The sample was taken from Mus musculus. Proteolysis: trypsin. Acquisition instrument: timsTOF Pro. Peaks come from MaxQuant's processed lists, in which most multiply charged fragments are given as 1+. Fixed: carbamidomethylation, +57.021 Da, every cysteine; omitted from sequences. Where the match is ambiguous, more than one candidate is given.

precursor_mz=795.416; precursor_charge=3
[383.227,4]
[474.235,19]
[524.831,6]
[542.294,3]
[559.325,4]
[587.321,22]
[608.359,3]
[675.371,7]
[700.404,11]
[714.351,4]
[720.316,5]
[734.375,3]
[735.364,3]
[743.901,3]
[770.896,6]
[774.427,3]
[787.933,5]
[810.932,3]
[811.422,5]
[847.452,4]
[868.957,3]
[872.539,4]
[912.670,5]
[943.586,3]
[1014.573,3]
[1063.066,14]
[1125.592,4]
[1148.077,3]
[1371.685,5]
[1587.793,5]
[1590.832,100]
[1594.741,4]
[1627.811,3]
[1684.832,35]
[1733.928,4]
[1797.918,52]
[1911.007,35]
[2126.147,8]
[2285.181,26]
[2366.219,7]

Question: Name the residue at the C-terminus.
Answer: K (lysine).

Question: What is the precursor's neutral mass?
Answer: 2383.226 Da, from (m/z − 1.00728) × 3.

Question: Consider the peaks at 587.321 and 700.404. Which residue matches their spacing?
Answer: The observed gap, 113.083, agrees with the residue mass of leucine or isoleucine (L/I), 113.084.

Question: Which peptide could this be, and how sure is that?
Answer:
  VCK(hib)ILGSGIYSSSVLHGM(ox)VFK - 90%

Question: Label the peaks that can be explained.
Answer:
- 1797.918: y(17)
- 1684.832: y(16)
- 1911.007: y(18)
- 2285.181: y(20)
- 587.321: b(4)
- 474.235: b(3)
- 1063.066: y(19)++
- 700.404: b(5)
- 770.896: y(14)++
- 847.452: y(7)
- 1733.928: y(17)-CH4SO
- 559.325: a(4)
- 734.375: y(6)
- 1627.811: y(15)
- 1014.573: b(9)

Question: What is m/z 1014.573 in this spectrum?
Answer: Ion: b(9). m/z: 1014.573. Corresponds to the first 9 residues (VCKILGSGI), charge 1+.

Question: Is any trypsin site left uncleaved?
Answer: It has none.

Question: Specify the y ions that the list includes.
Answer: y6, y7, y14, y15, y16, y17, y18, y19 and y20.

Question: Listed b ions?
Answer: b3, b4, b5 and b9.